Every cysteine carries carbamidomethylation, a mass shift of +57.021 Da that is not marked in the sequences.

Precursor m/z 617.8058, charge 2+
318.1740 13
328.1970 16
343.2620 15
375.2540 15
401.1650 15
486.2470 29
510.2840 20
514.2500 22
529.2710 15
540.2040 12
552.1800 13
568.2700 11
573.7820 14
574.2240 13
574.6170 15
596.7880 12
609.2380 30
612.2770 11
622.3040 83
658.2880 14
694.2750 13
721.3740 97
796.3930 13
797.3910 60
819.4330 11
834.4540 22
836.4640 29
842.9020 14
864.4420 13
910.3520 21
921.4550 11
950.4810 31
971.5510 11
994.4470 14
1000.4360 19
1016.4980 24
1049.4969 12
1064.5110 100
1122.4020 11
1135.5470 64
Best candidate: VADDIVNFWR
Confidence: 99%
Also possible: none found
Mods: none
Monoisotopic mass: 1233.6142 Da
Precursor error: -13.9 ppm
Explained intensity: 42%
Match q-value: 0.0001
Protein match: Nuclear protein localization protein 4 (PDIGIT_LOCUS2168, A0A9W4U399)
Protein positions: 260-269
Organism: Periconia digitata
Neutral mass: 1233.597 Da
Explained peaks:
b4 401.1650
b5 514.2500
y9^2 568.2700
y4 622.3040
y5 721.3740
y6 834.4540
y8 1064.5110
y9 1135.5470

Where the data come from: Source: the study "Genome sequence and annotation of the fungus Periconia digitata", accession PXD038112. The origin of the sample is Periconia digitata. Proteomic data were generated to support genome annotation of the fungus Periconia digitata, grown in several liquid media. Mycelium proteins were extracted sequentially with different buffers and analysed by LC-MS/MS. Sample details: strain: Y3 (CNCM I-4278); material: mycelium. The enzyme used for digestion was trypsin. Acquisition was done on timsTOF Pro.